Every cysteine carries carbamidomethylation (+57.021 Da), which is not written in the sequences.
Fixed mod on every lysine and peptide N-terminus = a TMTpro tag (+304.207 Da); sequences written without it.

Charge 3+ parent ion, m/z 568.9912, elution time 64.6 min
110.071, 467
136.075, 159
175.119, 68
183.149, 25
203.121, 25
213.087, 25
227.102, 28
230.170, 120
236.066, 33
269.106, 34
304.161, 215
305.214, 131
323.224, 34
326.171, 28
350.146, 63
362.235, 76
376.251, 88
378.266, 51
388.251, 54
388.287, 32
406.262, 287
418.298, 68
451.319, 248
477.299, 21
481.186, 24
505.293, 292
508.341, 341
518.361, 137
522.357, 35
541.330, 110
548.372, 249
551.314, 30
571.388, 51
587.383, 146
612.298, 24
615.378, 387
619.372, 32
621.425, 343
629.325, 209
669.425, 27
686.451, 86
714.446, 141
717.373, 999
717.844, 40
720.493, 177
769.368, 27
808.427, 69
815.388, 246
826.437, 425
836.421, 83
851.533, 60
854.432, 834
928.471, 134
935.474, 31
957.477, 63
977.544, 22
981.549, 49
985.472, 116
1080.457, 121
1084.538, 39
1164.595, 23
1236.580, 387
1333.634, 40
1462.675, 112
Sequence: AEPDHMVLGK
Assignment confidence: 99%
Modified residues: only the fixed ones
Formula: C63[13C]14H127N15[15N]4O21S
Calculated monoisotopic mass: 1703.9526 Da
Intensity explained: 54%
Cleavages seen: 8 of 9
Protein match: Isoleucine--tRNA ligase, cytoplasmic (Iars1, Q8BU30)
Protein positions: 894-903
Taxon: Mus musculus
Neutral mass: 1703.952 Da
Residues whose order the peaks leave open: P3-D4
Peaks accounted for:
717.373,b4
854.432,b5
110.071,immonium H
826.437,a5
621.425,y3
508.341,y2
505.293,b2
451.319,y1
720.493,y4
305.214,whole tag
985.472,b6
376.251,b1
836.421,b5-H2O
957.477,a6
350.146,internal PDH
851.533,y5
1084.538,b7
269.106,internal HM
227.102,internal EP
213.087,internal PD
481.186,internal PDHM
477.299,a2

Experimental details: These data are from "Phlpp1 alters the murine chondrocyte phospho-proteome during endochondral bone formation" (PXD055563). The sample was obtained from Mus musculus. Experimental condition: material: chondrocytes; extract: total protein (unenriched); fraction: 02. The digest was prepared with trypsin. The mass spectrometer used for acquisition was Orbitrap Fusion Lumos.